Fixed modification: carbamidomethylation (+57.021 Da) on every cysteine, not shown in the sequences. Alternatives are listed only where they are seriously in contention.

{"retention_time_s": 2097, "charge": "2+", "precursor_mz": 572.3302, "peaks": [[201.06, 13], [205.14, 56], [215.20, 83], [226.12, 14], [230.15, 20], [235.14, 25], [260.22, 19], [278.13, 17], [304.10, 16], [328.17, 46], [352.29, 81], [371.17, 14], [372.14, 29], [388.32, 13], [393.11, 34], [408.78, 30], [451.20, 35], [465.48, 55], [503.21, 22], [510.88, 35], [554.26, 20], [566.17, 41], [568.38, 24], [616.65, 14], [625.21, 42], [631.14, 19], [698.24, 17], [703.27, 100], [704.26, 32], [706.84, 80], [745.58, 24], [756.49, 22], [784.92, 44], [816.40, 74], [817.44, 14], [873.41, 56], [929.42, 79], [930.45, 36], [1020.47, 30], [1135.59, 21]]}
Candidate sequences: {"TILIHDIYR": "99%"}
Elemental formula: C53H86N14O14 | Calculated monoisotopic mass: 1142.6448 Da | Bond coverage: 5 of 8 | From protein: Peptidoglycan-N-acetylmuramic acid deacetylase PdaC (pdaC, O34798) | Position in protein: 423-431 | Observed mass: 1142.646 Da | Residues the ladder does not order: T1-I2, I7-R9
Assignments:
215.20: b2
328.17: b3
352.29: y5²⁺
408.78: y6²⁺
451.20: y3
465.48: y7²⁺
566.17: y4
703.27: y5
704.26: y5 iso1
816.40: y6
817.44: y6 iso1
929.42: y7
930.45: y7 iso1

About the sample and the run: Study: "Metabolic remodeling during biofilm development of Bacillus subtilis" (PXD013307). The material is from Bacillus subtilis subsp. subtilis NCIB 3610 = ATCC 6051 = DSM 10. Sample details: strain: NCIB 3610; material: pellicle biofilm cells; time: 28 h. Proteins were proteolysed with trypsin. Acquired with HCD fragmentation. Fragment tolerance: 0.5 m/z.